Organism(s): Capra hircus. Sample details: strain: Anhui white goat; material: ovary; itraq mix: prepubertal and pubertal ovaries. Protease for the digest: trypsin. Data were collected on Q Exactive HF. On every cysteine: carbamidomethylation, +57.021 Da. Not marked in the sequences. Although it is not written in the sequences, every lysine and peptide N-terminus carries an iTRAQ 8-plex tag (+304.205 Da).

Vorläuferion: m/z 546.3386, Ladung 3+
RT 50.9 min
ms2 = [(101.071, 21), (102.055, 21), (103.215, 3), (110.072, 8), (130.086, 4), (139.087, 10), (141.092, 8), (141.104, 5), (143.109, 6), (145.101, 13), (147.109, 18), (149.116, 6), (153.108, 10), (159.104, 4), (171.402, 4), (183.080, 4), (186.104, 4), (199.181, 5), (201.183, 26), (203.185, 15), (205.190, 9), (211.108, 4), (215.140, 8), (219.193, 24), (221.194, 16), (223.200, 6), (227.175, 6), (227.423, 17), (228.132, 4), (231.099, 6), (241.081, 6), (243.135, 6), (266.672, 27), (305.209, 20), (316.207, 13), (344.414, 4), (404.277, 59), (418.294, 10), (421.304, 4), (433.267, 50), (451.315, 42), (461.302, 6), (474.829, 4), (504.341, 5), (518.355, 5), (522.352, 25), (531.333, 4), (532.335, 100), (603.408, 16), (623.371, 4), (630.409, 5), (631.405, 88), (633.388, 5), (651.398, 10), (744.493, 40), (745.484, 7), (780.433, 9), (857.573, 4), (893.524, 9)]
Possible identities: {"VQVLLEEAK": "99%"}
Modified residues: only the fixed ones | Elemental formula: C60[13C]14H129N17[15N]2O21 | Monoisotopic mass: 1636.0021 Da | Precursor mass error: -4.9 ppm | Intensity explained: 56% | Bonds covered: 8 of 8 | Source protein: Cysteine--tRNA ligase, cytoplasmic (CARS1, A0A452FSZ5) | Protein positions: 261-269 | Species: Capra hircus | Precursor neutral mass: 1635.994 Da | Residues the ladder does not order: none
Fragment annotation: immonium Q (101.07), immonium E (102.06), internal LL-CO (199.18), internal LL (227.18), internal QV (228.13), internal LE (243.14), intact tag (305.21), b1 (404.28), y1 (451.32), a2 (504.34), y2 (522.35), b2 (532.34), a3 (603.41), b3 (631.41), y3-H2O (633.39), y3 (651.40), b4 (744.49), y4 (780.43), b5 (857.57), y5 (893.52)